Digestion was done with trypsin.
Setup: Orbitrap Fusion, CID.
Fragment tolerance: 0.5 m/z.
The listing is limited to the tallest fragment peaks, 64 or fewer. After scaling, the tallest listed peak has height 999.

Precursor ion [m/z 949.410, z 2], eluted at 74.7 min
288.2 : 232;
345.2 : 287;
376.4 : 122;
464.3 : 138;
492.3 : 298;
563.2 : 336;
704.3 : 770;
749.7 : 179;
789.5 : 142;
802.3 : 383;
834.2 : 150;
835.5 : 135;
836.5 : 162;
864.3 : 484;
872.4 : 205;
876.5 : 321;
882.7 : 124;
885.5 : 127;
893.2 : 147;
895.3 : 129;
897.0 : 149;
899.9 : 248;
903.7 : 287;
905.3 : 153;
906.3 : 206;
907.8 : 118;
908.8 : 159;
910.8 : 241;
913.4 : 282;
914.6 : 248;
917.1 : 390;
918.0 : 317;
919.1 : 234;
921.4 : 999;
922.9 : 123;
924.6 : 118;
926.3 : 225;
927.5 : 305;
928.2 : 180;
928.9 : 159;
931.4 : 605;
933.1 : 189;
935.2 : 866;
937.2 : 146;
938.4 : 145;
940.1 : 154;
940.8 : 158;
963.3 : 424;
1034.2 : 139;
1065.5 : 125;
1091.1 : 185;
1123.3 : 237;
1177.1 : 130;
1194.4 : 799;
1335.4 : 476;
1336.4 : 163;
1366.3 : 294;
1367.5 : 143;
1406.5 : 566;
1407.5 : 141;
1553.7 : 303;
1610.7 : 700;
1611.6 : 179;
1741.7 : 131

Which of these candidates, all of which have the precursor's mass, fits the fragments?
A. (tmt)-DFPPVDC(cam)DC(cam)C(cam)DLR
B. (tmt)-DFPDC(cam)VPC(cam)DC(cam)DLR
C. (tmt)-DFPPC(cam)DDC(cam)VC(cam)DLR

B

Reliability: near certain
Annotated peaks: {"y2": 288.2, "b1": 345.2, "a2": 464.3, "b2": 492.3, "y4": 563.2, "b4": 704.3, "b5": 864.3, "y7": 935.2, "b6": 963.3, "y8": 1034.2, "y9": 1194.4, "b9": 1335.4, "b9 13C": 1336.4, "y11": 1406.5, "y11 13C": 1407.5, "y12": 1553.7, "b11": 1610.7, "b11 13C": 1611.6}